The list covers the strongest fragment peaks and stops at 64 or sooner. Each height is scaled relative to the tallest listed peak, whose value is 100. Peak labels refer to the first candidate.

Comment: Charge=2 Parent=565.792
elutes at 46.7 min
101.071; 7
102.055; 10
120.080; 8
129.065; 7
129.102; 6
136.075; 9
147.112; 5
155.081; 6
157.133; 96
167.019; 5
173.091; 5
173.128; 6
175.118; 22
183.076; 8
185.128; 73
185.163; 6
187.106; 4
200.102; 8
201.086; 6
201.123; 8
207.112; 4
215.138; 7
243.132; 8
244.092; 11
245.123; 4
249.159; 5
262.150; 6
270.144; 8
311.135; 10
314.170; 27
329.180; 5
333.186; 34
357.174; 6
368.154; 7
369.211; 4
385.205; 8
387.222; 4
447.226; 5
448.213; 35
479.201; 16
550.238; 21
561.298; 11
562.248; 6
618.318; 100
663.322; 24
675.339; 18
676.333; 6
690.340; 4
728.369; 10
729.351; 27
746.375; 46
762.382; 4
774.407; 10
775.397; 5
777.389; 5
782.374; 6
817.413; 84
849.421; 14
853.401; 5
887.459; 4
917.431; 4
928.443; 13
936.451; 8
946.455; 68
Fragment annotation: y6 618.318, a2 157.133, y8 817.413, b2 185.128, y9 946.455, y7 746.375, y4 448.213, y3 333.186, b3 314.170, y7-NH3 729.351, y1 175.118, y9-H2O 928.443, y5 561.298, immonium E 102.055, y7-H2O 728.369, int(EA-H2O) 183.076, b4 385.205, int(LE) 243.132, int(AQ) 200.102, immonium Q 101.071, int(LE-CO) 215.138, y2 262.150, int(EA) 201.086, int(GIDA) 357.174, int(EA-CO) 173.091, y2-NH3 245.123
Likeliest peptide: ALEAQGIDASR
Certainty: 99%
Modified residues: none; Explained intensity: 71%; Observed mass: 1129.569 Da; Residues whose order the peaks leave open: A1-L2

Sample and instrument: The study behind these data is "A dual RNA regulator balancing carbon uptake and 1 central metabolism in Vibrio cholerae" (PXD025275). Material from Vibrio cholerae O1 biovar El Tor str. N16961 was analysed. The sample: material: cell lysate immunoprecipitate; genotype: wild type with empty vector control; treatment: anti-FLAG pull-down; medium: LB; time: mid-log phase. Protease: trypsin. Acquisition: HCD on Q Exactive Plus.